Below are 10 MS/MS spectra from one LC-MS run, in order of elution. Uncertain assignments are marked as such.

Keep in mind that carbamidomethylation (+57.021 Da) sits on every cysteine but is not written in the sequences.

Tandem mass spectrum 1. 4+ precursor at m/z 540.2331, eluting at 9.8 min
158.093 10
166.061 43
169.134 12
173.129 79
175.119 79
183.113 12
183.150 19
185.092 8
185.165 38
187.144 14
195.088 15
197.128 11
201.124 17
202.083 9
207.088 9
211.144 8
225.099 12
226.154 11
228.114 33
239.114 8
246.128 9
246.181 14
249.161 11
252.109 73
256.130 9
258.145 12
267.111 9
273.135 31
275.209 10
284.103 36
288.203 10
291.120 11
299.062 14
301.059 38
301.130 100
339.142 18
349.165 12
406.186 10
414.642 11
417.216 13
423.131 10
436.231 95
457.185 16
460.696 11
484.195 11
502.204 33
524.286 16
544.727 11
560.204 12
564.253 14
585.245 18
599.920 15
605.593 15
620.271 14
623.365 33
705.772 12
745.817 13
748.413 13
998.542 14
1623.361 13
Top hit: no peptide assigned

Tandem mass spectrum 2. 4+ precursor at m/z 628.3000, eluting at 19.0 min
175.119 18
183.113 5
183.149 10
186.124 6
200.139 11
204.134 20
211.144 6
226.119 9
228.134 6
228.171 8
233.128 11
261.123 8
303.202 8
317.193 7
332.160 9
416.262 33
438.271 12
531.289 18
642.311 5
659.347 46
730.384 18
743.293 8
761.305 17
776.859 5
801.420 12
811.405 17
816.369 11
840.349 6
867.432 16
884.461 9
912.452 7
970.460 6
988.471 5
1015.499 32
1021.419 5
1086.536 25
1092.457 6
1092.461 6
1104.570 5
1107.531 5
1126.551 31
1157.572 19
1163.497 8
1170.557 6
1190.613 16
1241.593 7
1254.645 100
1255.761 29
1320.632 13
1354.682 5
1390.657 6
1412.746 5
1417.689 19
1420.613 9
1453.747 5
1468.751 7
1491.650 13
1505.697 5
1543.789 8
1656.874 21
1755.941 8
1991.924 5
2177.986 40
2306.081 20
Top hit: unassigned

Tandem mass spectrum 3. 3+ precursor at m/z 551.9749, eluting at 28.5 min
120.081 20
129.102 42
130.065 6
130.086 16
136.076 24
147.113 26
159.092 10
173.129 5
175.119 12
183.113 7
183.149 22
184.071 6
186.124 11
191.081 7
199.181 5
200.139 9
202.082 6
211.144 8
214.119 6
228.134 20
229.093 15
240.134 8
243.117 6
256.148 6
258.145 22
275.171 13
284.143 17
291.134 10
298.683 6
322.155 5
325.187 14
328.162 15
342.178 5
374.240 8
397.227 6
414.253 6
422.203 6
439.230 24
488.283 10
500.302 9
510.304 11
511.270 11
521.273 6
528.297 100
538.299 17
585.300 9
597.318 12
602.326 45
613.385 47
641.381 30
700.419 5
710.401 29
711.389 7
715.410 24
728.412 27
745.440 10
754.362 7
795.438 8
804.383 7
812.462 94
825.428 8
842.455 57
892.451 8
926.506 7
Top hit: unidentified

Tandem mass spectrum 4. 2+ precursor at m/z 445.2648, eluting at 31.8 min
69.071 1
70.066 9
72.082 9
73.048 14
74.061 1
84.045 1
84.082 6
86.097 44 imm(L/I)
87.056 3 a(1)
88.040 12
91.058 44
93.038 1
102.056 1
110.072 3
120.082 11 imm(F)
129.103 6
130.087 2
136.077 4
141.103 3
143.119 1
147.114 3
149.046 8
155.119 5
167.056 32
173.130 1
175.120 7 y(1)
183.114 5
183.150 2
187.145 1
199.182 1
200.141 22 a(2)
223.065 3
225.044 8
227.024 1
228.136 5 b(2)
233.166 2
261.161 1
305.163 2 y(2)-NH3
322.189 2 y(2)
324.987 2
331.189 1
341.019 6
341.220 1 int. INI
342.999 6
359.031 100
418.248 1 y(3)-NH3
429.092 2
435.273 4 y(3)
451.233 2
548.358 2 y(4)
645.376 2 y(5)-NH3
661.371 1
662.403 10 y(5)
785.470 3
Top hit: NINILFR
Match probability: 90%
Protein's organism: Plasmodium falciparum

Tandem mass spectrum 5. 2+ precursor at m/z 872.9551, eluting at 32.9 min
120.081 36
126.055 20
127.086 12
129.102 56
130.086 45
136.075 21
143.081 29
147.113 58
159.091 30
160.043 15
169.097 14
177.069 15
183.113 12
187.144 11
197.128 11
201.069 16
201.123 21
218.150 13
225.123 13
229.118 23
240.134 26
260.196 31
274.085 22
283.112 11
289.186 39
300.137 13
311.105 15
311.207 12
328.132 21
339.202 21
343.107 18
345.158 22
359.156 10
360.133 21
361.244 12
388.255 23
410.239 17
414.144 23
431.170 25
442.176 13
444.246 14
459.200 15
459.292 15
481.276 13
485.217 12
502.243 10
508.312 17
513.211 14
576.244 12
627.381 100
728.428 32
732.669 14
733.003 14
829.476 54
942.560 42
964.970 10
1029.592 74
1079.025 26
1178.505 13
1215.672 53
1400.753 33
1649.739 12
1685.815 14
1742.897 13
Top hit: unidentified

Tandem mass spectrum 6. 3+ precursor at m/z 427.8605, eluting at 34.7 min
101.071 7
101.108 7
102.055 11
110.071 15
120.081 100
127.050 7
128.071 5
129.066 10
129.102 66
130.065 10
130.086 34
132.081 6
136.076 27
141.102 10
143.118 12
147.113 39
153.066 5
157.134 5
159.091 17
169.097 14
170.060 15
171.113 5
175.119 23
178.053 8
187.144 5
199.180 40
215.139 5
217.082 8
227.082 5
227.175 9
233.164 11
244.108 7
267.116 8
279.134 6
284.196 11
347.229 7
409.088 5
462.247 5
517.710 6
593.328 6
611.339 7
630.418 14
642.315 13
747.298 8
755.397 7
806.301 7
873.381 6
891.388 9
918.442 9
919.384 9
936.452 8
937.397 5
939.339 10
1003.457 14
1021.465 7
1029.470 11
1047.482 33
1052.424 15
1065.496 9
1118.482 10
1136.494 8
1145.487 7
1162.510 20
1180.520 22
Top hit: unidentified

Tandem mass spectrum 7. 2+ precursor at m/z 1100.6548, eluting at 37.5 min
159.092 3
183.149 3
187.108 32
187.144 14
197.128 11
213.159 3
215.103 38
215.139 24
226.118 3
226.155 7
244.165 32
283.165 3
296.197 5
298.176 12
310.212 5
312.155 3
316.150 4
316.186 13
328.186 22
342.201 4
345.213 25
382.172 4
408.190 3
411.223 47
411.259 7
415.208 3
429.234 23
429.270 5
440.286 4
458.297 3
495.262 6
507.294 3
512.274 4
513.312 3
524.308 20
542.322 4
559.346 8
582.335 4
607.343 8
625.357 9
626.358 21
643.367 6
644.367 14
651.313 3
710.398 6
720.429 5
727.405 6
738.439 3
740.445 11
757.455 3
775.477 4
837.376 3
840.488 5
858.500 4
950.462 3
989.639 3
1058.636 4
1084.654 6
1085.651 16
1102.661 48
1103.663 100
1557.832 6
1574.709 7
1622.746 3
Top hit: not identified

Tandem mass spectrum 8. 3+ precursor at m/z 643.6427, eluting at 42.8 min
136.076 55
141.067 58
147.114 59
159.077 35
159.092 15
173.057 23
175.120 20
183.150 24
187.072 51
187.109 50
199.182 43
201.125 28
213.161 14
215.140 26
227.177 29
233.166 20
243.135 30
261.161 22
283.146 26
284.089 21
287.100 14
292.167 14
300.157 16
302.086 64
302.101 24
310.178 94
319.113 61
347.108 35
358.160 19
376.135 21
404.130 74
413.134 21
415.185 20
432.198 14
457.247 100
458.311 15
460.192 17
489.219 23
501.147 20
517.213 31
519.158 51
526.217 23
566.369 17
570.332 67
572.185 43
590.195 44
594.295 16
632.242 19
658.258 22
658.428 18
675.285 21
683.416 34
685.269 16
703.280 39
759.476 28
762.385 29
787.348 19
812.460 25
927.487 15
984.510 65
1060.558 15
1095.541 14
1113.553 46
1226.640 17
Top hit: unassigned

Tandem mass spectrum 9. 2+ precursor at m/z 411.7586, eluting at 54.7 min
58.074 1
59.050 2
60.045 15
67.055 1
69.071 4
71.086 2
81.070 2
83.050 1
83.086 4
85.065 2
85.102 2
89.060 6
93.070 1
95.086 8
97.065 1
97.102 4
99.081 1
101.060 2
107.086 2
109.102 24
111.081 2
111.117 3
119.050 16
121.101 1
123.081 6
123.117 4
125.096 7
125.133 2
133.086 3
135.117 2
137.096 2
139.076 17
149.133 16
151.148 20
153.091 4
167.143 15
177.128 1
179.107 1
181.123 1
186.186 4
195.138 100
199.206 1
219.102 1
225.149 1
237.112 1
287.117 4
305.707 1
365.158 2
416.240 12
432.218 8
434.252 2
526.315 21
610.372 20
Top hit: unknown

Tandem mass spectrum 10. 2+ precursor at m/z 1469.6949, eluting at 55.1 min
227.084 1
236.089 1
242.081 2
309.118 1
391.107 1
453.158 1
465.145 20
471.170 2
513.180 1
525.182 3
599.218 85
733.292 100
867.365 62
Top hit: not identified

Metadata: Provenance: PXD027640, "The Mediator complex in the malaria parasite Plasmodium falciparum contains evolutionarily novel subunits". The sample comes from Plasmodium falciparum 3D7. Conditions of this sample: strain: 3D7; genotype: PfMed31 HA-tagged; treatment: bait: PfMed31-HA. The proteins were cleaved with trypsin. Instrument | Q Exactive.